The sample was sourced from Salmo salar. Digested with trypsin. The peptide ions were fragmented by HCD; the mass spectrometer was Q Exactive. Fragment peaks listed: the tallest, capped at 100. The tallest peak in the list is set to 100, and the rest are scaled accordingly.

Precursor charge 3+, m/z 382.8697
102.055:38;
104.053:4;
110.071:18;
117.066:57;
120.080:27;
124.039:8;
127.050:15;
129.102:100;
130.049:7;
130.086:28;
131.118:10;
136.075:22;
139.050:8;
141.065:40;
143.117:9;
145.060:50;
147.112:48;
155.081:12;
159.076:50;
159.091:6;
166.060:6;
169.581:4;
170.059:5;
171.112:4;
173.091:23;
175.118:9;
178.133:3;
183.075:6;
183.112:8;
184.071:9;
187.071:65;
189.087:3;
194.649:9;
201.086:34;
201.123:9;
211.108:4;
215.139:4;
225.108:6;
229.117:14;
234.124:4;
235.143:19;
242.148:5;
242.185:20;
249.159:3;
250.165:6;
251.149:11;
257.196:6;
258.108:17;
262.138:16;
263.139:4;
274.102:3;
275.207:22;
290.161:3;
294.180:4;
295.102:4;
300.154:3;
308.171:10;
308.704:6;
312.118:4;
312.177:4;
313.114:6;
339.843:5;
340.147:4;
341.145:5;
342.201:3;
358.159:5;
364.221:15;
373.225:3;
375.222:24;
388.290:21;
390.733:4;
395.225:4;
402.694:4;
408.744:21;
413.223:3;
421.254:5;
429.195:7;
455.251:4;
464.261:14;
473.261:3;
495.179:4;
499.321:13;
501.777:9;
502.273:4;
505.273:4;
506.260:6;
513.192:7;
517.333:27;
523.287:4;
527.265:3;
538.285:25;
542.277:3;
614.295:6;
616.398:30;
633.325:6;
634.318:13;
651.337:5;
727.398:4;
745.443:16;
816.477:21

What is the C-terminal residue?
That is lysine (K).

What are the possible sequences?
GSGEAEVELKK, 0.99

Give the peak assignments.
y1+ +K 147.112
y2+ +K 275.207
y3+ +L 388.290
y3++ 194.649
y4+ +E 517.333
y5+ +V 616.398
y5++ 308.704
y6+ +E 745.443
y6++ 373.225
y7+ +A 816.477
y7++ 408.744
y8++ +E 473.261
y9++ +G 501.777
b2+ +GS 145.060
y1-H2O+ 129.102
y1-NH3+ 130.086
y2-H2O+ 257.196
y4-H2O+ 499.321
y4-H2O++ 250.165
y6-H2O++ 364.221
y8-H2O++ 464.261
b2-H2O+ 127.050
b3-H2O+ 184.071
b4-H2O+ 313.114
b6-H2O+ 513.192
a2+ 117.066
int. GEA 258.108
int. SGE 274.102
int. AEV 300.154
int. EVE-H2O 340.147
int. VEL 342.201
int. EVE 358.159
int. EAEV 429.195
immonium E 102.055

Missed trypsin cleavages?
1 left uncut: after K10.

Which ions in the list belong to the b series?
b2.